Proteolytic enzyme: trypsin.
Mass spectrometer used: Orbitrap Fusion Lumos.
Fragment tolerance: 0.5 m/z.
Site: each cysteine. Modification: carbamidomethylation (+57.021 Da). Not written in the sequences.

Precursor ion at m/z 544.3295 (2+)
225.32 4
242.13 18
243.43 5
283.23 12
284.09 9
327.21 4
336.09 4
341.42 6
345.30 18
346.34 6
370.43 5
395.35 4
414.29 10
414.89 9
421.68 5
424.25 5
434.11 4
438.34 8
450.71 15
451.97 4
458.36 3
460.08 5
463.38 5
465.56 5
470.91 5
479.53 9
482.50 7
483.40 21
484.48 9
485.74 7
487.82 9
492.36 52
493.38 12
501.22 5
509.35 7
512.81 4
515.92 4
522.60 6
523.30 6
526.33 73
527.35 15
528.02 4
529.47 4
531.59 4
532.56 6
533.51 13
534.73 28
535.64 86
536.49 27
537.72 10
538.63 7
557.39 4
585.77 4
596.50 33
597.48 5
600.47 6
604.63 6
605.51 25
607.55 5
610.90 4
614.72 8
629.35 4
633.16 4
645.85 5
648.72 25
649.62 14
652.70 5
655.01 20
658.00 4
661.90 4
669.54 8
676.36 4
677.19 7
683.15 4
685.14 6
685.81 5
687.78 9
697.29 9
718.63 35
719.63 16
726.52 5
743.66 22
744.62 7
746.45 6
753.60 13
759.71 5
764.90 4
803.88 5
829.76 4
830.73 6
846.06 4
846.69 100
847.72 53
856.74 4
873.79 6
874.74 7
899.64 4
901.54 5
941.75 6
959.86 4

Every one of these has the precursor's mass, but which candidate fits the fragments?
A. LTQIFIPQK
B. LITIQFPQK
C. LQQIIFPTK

Answer: C

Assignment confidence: 99%
Fragment matches: 225.32 b2-NH3, 242.13 b2, 345.30 y3, 483.40 b4, 484.48 b4 13C, 487.82 y8²⁺, 492.36 y4, 493.38 y4 13C, 535.64 parent-H2O²⁺, 596.50 b5, 597.48 b5 13C, 605.51 y5, 718.63 y6, 719.63 y6 13C, 726.52 b6-NH3, 743.66 b6, 744.62 b6 13C, 846.69 y7, 847.72 y7 13C, 941.75 b8